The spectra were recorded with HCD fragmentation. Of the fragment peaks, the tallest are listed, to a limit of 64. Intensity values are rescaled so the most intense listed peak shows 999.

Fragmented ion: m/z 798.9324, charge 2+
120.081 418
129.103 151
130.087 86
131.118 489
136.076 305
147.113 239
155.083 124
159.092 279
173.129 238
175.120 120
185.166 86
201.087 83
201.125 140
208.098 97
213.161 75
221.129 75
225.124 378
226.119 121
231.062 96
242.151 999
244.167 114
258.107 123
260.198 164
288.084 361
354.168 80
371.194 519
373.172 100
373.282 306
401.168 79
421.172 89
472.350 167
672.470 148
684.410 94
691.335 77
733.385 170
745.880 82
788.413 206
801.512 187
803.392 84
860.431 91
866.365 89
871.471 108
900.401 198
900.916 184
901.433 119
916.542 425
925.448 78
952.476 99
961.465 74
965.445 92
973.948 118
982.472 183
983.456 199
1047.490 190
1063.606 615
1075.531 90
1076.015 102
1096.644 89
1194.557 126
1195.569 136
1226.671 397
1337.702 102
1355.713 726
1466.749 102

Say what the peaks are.
242.151 -> b2, 1355.713 -> y11, 1063.606 -> y9, 371.194 -> b3, 916.542 -> y8, 120.081 -> imm F, 1226.671 -> y10, 225.124 -> b2-NH3, 373.282 -> y3, 136.076 -> imm Y, 147.113 -> y1, 173.129 -> internal SL-CO, 801.512 -> y7, 733.385 -> y12-H2O++, 472.350 -> y4, 260.198 -> y2, 129.103 -> y1-H2O, 672.470 -> y6, 201.125 -> internal SL, 258.107 -> internal QE, 1466.749 -> y12-NH3, 1337.702 -> y11-H2O, 421.172 -> internal QEY, 130.087 -> y1-NH3, 185.166 -> internal LV-CO, 354.168 -> b3-NH3, 213.161 -> internal LV

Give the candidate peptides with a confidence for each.
LQEYFDESLVLLK (confidence 99%)

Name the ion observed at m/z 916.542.
The signal at m/z 916.542 corresponds to y8, namely the last 8 residues (DESLVLLK), charge 1+.